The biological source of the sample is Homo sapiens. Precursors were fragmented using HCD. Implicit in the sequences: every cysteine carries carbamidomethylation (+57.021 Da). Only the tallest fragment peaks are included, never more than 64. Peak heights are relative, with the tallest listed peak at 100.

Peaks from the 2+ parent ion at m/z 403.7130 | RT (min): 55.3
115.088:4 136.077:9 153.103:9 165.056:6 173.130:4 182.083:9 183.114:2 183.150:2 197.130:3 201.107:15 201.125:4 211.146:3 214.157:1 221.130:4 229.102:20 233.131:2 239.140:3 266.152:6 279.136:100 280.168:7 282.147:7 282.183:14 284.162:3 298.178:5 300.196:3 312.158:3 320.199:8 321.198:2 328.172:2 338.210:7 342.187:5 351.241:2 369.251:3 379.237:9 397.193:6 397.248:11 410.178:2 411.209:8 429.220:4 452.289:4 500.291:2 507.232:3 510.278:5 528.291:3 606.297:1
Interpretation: LSVPMPY (98%)
Modifications: none
Elemental formula: C38H59N7O10S
Theoretical neutral mass: 805.4044 Da
Bonds covered: 5 of 6
Protein match: Neutrophil cytosol factor 2 (NCF2, P19878)
Protein positions: 346-352
Organism: Homo sapiens
Order not shown by the fragments: L1-S2
Peak labels: 136.077 imm(Y), 173.130 a2+, 182.083 y1+, 183.114 b2-H2O+, 197.130 VP internal, 201.107 PM-CO internal, 201.125 b2+, 229.102 PM internal, 266.152 SVP-H2O internal, 279.136 y2+, 282.183 b3-H2O+, 284.162 SVP internal, 300.196 b3+, 328.172 VPM internal, 369.251 a4+, 379.237 b4-H2O+, 397.248 b4+, 410.178 y3+, 500.291 a5+, 507.232 y4+, 510.278 b5-H2O+, 528.291 b5+, 606.297 y5+